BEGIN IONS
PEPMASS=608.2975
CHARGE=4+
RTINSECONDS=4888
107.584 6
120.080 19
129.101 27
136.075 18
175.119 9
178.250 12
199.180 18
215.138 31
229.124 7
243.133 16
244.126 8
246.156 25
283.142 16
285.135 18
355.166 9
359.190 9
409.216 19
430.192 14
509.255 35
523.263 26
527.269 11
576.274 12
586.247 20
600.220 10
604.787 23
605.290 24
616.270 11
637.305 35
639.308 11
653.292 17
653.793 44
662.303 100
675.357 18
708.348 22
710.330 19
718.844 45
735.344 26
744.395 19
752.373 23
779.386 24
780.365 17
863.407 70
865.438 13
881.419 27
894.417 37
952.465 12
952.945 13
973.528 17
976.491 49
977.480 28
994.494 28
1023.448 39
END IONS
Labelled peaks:
- y1, 175.119
- y2, 246.156
- y3, 409.216
- y4, 523.263
- y5, 637.305
- y6, 708.348
- y7, 779.386
- y8, 894.417
- y9, 1023.448
- y10 2+, 576.274
- y11 2+, 604.787
- y12 2+, 662.303
- y13 2+, 718.844
- y17 2+, 952.465
- b2, 243.133
- b4, 527.269
- b7, 881.419
- b8, 994.494
- y12-H2O 2+, 653.292
- y12-NH3 2+, 653.793
- y13-NH3 2+, 710.330
- b4-H2O, 509.255
- b6-H2O, 735.344
- b7-H2O, 863.407
- b8-H2O, 976.491
- b8-NH3, 977.480
- a2, 215.138
- internal FH, 285.135
- internal N[Deamidated]GKE, 430.192
- immonium F, 120.080
- immonium Y, 136.075
- y11 2+ isotope, 605.290
Candidate sequences:
1) ELFHPEQLIN[Deamidated]GKEDAANNYAR, 98%
Monoisotopic mass: 2429.1612 Da
Precursor mass error: -0.1 ppm
Bond coverage: 16 of 20
Observed mass: 2429.161 Da
Residues whose order the peaks leave open: E1-L2, F3-H4, P5-Q7

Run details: Experimental condition: organism: Saccharomyces cerevisiae. The protein sample was treated with trypsin for digestion. Tandem mass spectra were obtained by HCD.